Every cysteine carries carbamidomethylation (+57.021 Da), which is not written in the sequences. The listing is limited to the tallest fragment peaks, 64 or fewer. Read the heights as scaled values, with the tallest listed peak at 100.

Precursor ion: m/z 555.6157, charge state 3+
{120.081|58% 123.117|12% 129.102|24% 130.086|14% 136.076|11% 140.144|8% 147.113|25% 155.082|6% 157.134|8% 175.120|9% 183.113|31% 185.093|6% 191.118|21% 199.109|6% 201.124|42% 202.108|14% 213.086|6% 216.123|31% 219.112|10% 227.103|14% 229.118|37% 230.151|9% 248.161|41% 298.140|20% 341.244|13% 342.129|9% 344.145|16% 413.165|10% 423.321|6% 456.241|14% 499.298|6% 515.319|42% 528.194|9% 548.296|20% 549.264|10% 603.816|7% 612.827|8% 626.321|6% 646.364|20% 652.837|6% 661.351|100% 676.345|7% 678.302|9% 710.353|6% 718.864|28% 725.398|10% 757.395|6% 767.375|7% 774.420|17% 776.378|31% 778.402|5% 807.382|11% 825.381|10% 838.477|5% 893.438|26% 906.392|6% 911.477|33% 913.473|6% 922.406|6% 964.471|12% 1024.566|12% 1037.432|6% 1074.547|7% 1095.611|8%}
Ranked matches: {"LDDPEALHQMPGITK": "confident"}
Mods: none
Precursor mass error: +0.8 ppm
Backbone bonds with an ion: 11 of 14
Protein: Glutathione peroxidase (GPX, D7G2W3)
Position in protein: 122-136
Order taken from the database: E5-A6, P11-I13
Fragment matches: {"129.102": "y1-H2O", "130.086": "y1-NH3", "147.113": "y1", "155.082": "int. PG", "185.093": "int. DP-CO", "199.109": "int. PE-CO", "201.124": "a2", "213.086": "int. DP", "227.103": "int. PE", "229.118": "b2", "230.151": "y2-H2O", "248.161": "y2", "298.140": "int. PEA", "342.129": "int. DPE", "344.145": "b3", "413.165": "int. DPEA", "456.241": "y8^2+", "515.319": "y5", "603.816": "y11-H2O^2+", "612.827": "y11^2+", "646.364": "y6", "652.837": "y12-NH3^2+", "661.351": "y12^2+", "676.345": "int. PEALHQ", "710.353": "y13-NH3^2+", "718.864": "y13^2+", "757.395": "y7-NH3", "767.375": "y14-H2O^2+", "774.420": "y7", "776.378": "y14^2+", "911.477": "y8", "1024.566": "y9"}

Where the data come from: organism=Ectocarpus siliculosus. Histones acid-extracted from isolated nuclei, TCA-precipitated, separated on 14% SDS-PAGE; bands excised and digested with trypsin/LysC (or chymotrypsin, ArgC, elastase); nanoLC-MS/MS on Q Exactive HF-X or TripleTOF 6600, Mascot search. The sample: strain: Ec32; material: histones from isolated nuclei; extract: acid-extracted histones, SDS-PAGE gel band, protease digest. The protease used was trypsin. Tandem mass spectra were obtained on Q Exactive HF-X by means of HCD fragmentation.